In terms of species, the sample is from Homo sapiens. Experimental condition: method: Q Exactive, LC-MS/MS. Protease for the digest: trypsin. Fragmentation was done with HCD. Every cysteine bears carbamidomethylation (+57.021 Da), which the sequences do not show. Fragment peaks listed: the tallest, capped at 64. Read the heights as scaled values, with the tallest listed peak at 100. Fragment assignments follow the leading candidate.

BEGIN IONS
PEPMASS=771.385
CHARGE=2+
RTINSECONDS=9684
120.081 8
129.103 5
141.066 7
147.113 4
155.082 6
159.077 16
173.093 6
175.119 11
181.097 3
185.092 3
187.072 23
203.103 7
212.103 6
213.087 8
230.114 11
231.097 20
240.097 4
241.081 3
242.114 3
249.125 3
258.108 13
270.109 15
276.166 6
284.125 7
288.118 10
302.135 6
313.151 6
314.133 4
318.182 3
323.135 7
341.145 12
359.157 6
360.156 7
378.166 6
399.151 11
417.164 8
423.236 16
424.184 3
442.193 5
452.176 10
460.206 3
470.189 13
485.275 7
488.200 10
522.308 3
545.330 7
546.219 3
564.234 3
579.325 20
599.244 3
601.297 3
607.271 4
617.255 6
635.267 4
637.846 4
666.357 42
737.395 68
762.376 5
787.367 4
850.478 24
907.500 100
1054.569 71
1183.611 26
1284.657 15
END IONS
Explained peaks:
y1	175.119
y2	276.166
y3	423.236
y4	522.308
y5	579.325
y6	666.357
y7	737.395
y8	850.478
y9	907.500
y10	1054.569
y11	1183.611
y12	1284.657
b2	187.072
b3	258.108
b4	359.157
b5	488.200
b6	635.267
b3-18	240.097
b3-17	241.081
b4-18	341.145
b5-18	470.189
b6-18	617.255
b8-18	787.367
a2	159.077
a3	230.114
a5	460.206
a6	607.271
p-18^2+	762.376
int. AT-18	155.082
int. AT	173.093
int. TE-28	203.103
int. TE-18	213.087
int. TE	231.097
int. FT	249.125
int. N[Deamidated]AT-18	270.109
int. ATE-18	284.125
int. N[Deamidated]AT	288.118
int. ATE	302.135
int. FGL	318.182
int. TEF-18	360.156
int. TEF	378.166
int. N[Deamidated]ATE	417.164
imm(F)	120.081
Likeliest peptide: AN[Deamidated]ATEFGLASGVFTR, almost certain, 99%
Formula: C68H104N18O23
Source protein: Cytosolic 10-formyltetrahydrofolate dehydrogenase (ALDH1L1, O75891)
Protein's organism: Homo sapiens
Stretches of unproven order: A1-N2